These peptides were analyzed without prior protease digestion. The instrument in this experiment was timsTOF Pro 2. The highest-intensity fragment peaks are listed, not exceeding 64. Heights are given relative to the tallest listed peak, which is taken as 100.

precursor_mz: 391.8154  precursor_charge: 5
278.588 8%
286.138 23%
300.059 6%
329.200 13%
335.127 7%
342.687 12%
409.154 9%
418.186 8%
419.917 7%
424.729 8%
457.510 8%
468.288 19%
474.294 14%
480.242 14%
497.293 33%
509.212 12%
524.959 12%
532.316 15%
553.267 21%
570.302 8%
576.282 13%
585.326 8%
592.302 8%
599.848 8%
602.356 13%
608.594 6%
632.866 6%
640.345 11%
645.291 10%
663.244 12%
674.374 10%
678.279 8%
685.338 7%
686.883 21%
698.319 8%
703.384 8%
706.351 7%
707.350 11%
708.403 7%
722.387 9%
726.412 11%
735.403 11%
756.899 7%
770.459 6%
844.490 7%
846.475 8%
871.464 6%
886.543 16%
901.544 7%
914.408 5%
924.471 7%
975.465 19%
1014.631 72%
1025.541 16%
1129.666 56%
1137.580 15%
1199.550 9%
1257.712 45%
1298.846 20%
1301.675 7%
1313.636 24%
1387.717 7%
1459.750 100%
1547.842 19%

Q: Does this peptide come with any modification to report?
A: Yes, this peptide carries acetylation on the N-terminus.

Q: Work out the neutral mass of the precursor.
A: Neutral mass = 5 × (m/z − 1.00728) = 1954.041 Da.

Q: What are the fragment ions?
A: 474.294 is y4 | 602.356 is y5 +Q | 886.543 is y7 +RK | 1014.631 is y8 +K | 1129.666 is y9 +D | 1257.712 is y10 +Q | 419.917 is y10^3 | 686.883 is y11^2 +D | 1459.750 is y12 +S | 524.959 is y13^3 +L | 286.138 is b2 +(+42.01)-SR | 698.319 is b6 | 585.326 is y5-NH3

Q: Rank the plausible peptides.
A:
* (+42.01)-SRPLSDQDKRKQISVR | almost certain

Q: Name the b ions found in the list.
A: b2 and b6.

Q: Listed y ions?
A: y4, y5, y7, y8, y9, y10, y11, y12 and y13.